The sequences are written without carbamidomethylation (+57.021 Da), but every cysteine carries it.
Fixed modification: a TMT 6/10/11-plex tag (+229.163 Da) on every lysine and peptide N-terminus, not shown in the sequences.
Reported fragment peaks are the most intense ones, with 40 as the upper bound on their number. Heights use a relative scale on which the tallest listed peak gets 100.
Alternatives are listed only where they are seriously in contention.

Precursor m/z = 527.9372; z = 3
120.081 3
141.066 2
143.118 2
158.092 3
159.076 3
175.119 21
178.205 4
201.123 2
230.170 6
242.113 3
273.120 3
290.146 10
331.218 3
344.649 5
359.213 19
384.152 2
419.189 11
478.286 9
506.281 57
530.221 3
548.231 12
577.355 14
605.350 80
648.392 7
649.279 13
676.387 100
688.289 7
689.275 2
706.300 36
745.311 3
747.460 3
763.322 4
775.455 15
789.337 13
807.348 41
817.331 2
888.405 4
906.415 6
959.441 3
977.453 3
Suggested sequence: EFVAVTGTEEDR
Estimated probability: 99%
Other candidates: none in contention
Modified residues: only the fixed ones | Precursor error: +0.8 ppm | Matched intensity: 96% | Backbone bonds with an ion: 11 of 11 | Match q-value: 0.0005 | Neutral mass: 1580.790 Da
Matched peaks: 175.119 is y(1) +R, 290.146 is y(2) +D, 419.189 is y(3) +E, 548.231 is y(4) +E, 649.279 is y(5) +T, 706.300 is y(6) +G, 807.348 is y(7) +T, 906.415 is y(8) +V, 977.453 is y(9) +A, 359.213 is b(1) +E, 506.281 is b(2) +F, 605.350 is b(3) +V, 676.387 is b(4) +A, 775.455 is b(5) +V, 158.092 is y(1)-17, 273.120 is y(2)-17, 530.221 is y(4)-18, 688.289 is y(6)-18, 689.275 is y(6)-17, 344.649 is y(6)-18^2+, 789.337 is y(7)-18, 888.405 is y(8)-18, 959.441 is y(9)-18, 331.218 is a(1), 478.286 is a(2), 577.355 is a(3), 648.392 is a(4), 747.460 is a(5), 141.066 is internal-TG-18, 159.076 is internal-TG, 201.123 is internal-VT, 120.081 is imm. F, 230.170 is cleaved tag

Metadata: The sample originates from Mus musculus. Conditions of this sample: run type: fraction series; material: liver; genotype: Hlcs floxed; time: 24 h fasted; tmt mix: eGFP-injected control and iCre-injected Hlcs liver knockout; fraction: 22. Digested with trypsin. Instrument and fragmentation method: Orbitrap Fusion Lumos, HCD.